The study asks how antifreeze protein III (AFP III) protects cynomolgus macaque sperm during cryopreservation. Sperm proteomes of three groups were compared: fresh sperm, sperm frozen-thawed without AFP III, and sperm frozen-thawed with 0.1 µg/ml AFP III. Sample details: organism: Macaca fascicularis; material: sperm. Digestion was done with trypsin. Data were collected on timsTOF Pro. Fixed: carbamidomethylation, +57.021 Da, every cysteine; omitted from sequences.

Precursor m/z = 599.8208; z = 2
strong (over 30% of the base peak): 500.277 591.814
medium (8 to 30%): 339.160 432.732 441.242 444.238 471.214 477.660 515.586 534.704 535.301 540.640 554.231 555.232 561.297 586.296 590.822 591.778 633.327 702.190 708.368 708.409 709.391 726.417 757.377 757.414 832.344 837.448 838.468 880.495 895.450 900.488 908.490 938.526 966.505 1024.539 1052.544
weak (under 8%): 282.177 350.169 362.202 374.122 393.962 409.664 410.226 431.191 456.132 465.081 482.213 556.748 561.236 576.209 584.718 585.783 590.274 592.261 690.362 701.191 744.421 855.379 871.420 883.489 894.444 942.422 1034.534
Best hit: EGVRPVAQAGSK
Confidence: 0.99
PTMs: none
Elemental formula: C50H87N17O17
Calculated monoisotopic mass: 1197.6466 Da
Mass error: -16.3 ppm
Explained intensity: 24%
Backbone bonds with an ion: 7 of 11
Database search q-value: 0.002
Specificity: one end was not made by the enzyme
Fragment matches: b8 (837.448), b7 (709.391), a9 (880.495), precursor-H2O^2 (590.822), y8 (757.414), b11 (1052.544), b9 (908.490), y6 (561.297), y11^2 (535.301), b8-H2O^2 (410.226), y4 (362.202), b11-H2O (1034.534)